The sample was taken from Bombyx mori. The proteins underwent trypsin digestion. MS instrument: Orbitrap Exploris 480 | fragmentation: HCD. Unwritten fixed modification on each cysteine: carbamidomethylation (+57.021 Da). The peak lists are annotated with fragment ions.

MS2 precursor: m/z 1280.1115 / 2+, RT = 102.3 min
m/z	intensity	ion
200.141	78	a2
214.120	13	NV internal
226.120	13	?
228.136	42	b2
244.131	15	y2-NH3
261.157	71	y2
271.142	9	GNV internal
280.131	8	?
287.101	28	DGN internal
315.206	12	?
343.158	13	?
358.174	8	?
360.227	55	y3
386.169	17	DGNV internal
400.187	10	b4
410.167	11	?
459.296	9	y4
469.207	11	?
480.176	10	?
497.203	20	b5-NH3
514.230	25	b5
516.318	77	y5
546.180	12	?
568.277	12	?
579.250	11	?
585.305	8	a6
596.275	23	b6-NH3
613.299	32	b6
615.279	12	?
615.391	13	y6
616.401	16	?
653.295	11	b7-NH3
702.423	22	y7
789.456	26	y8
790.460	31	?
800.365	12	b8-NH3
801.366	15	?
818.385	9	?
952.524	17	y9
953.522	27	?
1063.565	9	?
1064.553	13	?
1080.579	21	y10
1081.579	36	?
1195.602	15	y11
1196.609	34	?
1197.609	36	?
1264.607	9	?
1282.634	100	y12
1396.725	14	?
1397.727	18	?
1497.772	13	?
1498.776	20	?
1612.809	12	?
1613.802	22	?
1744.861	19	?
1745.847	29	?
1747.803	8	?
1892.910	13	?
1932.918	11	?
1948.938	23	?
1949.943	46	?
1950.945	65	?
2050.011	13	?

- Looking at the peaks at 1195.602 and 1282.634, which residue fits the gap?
  The observed gap, 87.032, agrees with the residue mass of serine (S), 87.032.

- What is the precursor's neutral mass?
  First m/z − 1.00728, then × 2: 2558.208 Da.

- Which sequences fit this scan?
  NIDGNVGFMDTLSN[+0.9840]QYSSVGVVNK
Confidence: 0.98

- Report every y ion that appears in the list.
  y2, y3, y4, y5, y6, y7, y8, y9, y10, y11 and y12.

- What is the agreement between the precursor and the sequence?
  Referenced to the computed m/z of 1280.1052, the error is +4.9 ppm.

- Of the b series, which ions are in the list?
  b2, b4, b5 and b6.

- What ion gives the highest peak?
  mz=1282.634; ion=y12; description=the last 12 residues (SNQYSSVGVVNK), charge 1+